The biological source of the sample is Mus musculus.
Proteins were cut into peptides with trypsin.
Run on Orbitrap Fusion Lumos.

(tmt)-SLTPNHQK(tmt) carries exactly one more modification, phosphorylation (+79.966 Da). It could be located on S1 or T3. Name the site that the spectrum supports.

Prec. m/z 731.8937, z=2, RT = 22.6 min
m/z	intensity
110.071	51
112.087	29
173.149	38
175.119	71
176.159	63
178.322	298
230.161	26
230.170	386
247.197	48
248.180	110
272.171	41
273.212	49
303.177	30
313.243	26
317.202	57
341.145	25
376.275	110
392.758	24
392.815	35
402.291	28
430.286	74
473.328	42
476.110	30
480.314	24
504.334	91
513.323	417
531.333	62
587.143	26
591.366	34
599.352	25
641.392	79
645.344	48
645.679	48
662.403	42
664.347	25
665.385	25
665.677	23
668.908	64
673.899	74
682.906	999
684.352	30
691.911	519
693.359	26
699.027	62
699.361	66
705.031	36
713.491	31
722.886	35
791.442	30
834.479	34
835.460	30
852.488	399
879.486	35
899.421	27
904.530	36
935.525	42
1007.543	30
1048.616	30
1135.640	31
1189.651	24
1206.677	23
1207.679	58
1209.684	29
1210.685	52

The modification is on T3: (tmt)-SLT(ph)PNHQK(tmt). Checked against b1 at 317.202 and b2 at 430.286: T3 fits, no fit for S1.

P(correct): 0.99
Fragment assignments: Imm-H (110.07), cleaved tag (230.17), b1 (317.20), y1 (376.28), a2 (402.29), b2 (430.29), y2 (504.33), b3-H3PO4 (513.32), y3 (641.39), prec-H3PO4²⁺ (682.91), prec-H2O²⁺ (722.89), y5-NH3 (835.46), y5 (852.49), y6-H3PO4 (935.53), y7-H3PO4 (1048.62)